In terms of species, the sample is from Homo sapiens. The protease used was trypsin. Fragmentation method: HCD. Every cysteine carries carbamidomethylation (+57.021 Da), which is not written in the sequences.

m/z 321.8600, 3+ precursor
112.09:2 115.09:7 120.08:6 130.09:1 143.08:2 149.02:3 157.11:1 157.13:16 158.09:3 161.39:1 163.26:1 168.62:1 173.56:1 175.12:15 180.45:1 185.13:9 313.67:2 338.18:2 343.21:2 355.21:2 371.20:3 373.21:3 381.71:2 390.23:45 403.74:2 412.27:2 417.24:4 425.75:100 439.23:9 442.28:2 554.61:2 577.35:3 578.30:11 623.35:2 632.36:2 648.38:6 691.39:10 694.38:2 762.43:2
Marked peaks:
- 425.75: y7++
- 390.23: y6++
- 157.13: a2+
- 175.12: y1+
- 578.30: y4-NH3+
- 691.39: y5-NH3+
- 439.23: y3+
- 185.13: b2+
- 115.09: int. AA-CO
- 417.24: y7-NH3++
- 158.09: y1-NH3+
- 381.71: y6-NH3++
- 143.08: int. AA
- 762.43: y6-NH3+
- 412.27: int. AALR
- 338.18: y2+
- 442.28: int. ALRT
- 112.09: R-NH3 immonium
- 157.11: y1-H2O+
Assignment: LAALRTYR, fairly high, 90%
PTMs: none
Molecular formula: C43H74N14O11
Precursor error: -8.3 ppm
Matched intensity: 84%
Cleavages seen: 5 of 7
Source protein: Sphingosine kinase 1 (SPHK1, Q9NYA1)
Position in protein: 200-207
Taxon: Homo sapiens
Measured neutral mass: 962.558 Da